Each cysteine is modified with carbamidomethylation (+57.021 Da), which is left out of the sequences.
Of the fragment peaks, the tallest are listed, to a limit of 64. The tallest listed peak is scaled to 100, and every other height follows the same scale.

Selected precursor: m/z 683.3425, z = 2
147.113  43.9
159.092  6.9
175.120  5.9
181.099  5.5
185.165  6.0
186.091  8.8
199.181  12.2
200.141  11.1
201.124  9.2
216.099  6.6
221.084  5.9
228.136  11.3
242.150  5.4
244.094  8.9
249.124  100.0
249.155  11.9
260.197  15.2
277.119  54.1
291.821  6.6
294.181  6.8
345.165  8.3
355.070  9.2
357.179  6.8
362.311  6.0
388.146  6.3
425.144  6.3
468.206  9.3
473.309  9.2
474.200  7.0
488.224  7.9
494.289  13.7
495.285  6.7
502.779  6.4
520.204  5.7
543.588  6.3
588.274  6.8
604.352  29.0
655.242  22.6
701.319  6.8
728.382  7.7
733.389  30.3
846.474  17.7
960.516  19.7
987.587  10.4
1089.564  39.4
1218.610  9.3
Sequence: FEENLEMNVIK [99%]
Modifications: none
Precursor error: +4.3 ppm
Backbone bonds with an ion: 9 of 10
Fragment ions: 147.113 (y_1) | 260.197 (y_2) | 473.309 (y_4) | 604.352 (y_5) | 733.389 (y_6) | 846.474 (y_7) | 960.516 (y_8) | 1089.564 (y_9) | 1218.610 (y_10) | 277.119 (b_2) | 520.204 (b_4) | 388.146 (b_3-H2O) | 249.124 (a_2) | 200.141 (int. NL-CO) | 216.099 (int. EN-CO) | 228.136 (int. NL) | 244.094 (int. EN) | 357.179 (int. ENL) | 474.200 (int. EMNV)

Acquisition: Sample details: organism: Plasmodium falciparum; strain: NF54; extract: streptavidin pull-down of biotinylated proteins; method: nanoLC-MS/MS Orbitrap Exploris 480 DDA positive mode. Proteins were digested with trypsin. Ions fragmented via HCD.